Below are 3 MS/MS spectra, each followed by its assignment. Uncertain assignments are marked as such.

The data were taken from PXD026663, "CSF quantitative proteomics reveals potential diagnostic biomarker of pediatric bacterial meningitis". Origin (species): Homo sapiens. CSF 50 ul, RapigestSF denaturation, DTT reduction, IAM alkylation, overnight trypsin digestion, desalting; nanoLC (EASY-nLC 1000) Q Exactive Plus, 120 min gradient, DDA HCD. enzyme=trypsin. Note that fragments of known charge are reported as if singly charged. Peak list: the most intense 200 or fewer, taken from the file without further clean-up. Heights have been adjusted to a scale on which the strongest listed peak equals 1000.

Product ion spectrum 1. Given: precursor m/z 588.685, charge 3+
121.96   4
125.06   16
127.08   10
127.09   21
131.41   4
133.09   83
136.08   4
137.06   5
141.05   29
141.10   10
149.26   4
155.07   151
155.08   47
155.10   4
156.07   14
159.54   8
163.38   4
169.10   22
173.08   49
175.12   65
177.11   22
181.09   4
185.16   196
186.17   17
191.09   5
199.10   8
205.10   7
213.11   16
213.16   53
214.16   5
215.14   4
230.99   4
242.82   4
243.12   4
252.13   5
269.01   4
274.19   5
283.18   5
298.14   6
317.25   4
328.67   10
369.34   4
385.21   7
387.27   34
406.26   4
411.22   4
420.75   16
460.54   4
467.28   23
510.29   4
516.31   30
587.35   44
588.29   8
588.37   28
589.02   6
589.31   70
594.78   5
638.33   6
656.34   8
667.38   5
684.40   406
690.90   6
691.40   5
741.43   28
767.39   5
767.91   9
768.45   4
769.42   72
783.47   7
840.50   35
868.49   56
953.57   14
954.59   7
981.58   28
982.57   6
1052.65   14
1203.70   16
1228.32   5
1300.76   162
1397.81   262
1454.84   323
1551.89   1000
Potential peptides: unassigned
Measured neutral mass: 1763.033 Da

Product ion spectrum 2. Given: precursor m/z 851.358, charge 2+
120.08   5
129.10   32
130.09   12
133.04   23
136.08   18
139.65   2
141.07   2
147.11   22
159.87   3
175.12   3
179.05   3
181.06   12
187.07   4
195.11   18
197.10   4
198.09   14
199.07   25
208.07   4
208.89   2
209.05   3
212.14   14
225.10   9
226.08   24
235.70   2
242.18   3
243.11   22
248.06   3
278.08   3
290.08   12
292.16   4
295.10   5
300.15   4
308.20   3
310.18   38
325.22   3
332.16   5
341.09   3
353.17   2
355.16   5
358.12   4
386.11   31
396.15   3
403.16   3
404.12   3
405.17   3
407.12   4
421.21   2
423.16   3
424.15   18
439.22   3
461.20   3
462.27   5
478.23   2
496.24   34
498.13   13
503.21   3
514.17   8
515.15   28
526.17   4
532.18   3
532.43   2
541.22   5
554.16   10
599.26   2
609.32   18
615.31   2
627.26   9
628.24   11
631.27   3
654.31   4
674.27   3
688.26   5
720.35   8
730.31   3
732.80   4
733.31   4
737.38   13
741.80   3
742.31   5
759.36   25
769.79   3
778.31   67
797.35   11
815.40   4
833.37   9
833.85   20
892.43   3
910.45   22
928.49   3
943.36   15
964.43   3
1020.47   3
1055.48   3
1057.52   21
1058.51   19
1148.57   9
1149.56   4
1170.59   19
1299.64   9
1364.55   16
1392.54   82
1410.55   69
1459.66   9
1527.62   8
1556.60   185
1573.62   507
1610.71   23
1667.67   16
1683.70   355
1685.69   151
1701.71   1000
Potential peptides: unassigned
Measured neutral mass: 1700.701 Da

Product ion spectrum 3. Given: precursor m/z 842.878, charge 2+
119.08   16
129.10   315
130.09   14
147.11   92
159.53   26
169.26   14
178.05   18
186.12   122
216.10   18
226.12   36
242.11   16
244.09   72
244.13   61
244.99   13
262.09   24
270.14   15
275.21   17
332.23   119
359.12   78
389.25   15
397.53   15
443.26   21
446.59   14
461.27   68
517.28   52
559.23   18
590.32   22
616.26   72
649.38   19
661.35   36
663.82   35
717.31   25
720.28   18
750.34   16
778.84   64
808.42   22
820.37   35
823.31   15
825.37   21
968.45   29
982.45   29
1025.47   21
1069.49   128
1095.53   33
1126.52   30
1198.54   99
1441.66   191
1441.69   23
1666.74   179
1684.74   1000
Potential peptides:
* (cam)-ADDKETC(cam)FAEEGKK (70%)
Measured neutral mass: 1683.741 Da
Explained peaks: 129.10 y1-H2O; 130.09 y1-NH3; 147.11 y1; 216.10 a2; 244.09 b2; 275.21 y2; 332.23 y3; 359.12 b3; 443.26 y4-H2O; 461.27 y4; 590.32 y5; 616.26 b5; 661.35 y6; 663.82 y11++; 808.42 y7; 968.45 y8; 1069.49 y9; 1198.54 y10; 1441.66 y12; 1684.74 parent